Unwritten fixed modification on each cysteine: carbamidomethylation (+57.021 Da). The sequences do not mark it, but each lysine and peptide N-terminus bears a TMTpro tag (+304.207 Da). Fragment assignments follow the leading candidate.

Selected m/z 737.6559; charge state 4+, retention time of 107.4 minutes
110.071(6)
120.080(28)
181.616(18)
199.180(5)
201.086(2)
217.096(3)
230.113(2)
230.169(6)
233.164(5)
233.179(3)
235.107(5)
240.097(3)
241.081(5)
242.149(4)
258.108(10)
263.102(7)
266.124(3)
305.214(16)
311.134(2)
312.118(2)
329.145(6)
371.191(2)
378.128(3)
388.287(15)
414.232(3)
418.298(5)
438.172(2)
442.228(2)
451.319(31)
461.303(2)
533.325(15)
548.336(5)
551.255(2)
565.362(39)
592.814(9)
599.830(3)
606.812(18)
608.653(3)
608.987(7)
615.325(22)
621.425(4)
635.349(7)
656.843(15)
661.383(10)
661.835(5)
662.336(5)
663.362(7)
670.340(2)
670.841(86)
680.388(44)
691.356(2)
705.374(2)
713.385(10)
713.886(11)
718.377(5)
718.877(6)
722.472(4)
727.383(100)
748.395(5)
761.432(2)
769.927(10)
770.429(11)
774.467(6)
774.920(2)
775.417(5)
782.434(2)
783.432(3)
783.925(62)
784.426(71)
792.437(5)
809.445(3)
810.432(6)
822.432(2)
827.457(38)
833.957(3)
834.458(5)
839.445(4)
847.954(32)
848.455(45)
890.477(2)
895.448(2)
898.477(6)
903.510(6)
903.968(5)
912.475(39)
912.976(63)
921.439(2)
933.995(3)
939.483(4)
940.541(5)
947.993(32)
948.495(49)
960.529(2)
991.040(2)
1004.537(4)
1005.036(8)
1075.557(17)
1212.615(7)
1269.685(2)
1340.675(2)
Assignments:
110.07 imm H
120.08 imm F
201.09 int EA
230.11 int QE-CO
235.11 int FD-CO
240.10 int QE-H2O
242.15 int QL
258.11 int QE
263.10 int FD
266.12 int HQ
305.21 cleaved tag
311.13 int QEA-H2O
329.15 int QEA
371.19 int QLE
414.23 y4^2
418.30 b1
438.17 int GDHQ
442.23 int IQEA
451.32 y1
533.33 b2
548.34 y2-NH3
565.36 y2
606.81 b8^2
661.38 b3
661.84 b9-H2O^2
662.34 b9-H2O^2 M+1
663.36 y14^3
670.84 b9^2
680.39 y3
718.38 b10-H2O^2
718.88 b10-H2O^2 M+1
727.38 b10^2
774.47 b4
774.92 b11-H2O^2
775.42 b11-NH3^2
783.93 b11^2
784.43 b11^2 M+1
809.45 y4-H2O
810.43 y4-NH3
827.46 y4
839.45 b12-NH3^2
847.95 b12^2
848.46 b12^2 M+1
903.51 b5
903.97 b13-NH3^2
912.48 b13^2
912.98 b13^2 M+1
939.48 b14-NH3^2
940.54 y5
947.99 b14^2
948.50 b14^2 M+1
960.53 b6
1004.54 b15^2
1005.04 b15^2 M+1
1075.56 b7
1212.62 b8
1340.68 b9
Putative peptide: IDQLEGDHQLIQEALIFDNK
How sure: confident, 99%
Modified residues: only the fixed ones
Chemical formula: C119[13C]14H213N29[15N]4O41
Precursor mass error: -0.1 ppm
Intensity explained: 81%
Bond coverage: 19 of 19
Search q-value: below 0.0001
Protein: Alpha-actinin-1 (ACTN1, P12814)
Location: 685-704
Taxon: Homo sapiens
Precursor neutral mass: 2946.594 Da

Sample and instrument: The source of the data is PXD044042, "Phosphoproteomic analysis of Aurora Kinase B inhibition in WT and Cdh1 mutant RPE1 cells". Sample species: Homo sapiens. Urea lysis, reduction/alkylation, LysC/trypsin digestion, TMT16 labelling, pooling, Fe-NTA phosphopeptide enrichment, StageTip desalting; hrMS2 on Orbitrap Eclipse (flow-through fractionated by basic reverse phase for RTS-SPS-MS3). Sample details: strain: RPE1; material: cells; tmt mix: wild type and Cdh1 mutant, barasertib and untreated. Proteins were cut into peptides with trypsin. Measured on Orbitrap Eclipse (HCD).